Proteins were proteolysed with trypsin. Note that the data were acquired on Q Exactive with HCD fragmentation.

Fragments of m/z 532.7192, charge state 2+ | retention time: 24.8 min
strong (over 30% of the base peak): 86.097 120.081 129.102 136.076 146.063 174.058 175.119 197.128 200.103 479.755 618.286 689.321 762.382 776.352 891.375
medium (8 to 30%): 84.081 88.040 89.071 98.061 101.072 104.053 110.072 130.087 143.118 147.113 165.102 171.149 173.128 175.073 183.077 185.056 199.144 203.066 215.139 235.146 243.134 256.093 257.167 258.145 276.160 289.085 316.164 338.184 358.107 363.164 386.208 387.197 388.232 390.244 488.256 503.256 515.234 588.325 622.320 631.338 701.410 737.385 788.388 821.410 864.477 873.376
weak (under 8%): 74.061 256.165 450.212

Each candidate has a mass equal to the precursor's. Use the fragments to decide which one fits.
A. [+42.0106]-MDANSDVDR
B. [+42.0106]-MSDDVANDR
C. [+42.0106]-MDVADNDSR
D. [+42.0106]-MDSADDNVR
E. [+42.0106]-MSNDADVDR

[+42.0106]-MDSADDNVR, option D.

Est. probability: 99%
Fragment ions: immonium D (88.040), immonium M (104.053), a1 (146.063), b1 (174.058), y1 (175.119), b2 (289.085), b3-18 (358.107), y3 (388.232), y4 (503.256), y5 (618.286), y6 (689.321), y7 (776.352), y8-18 (873.376), y8 (891.375)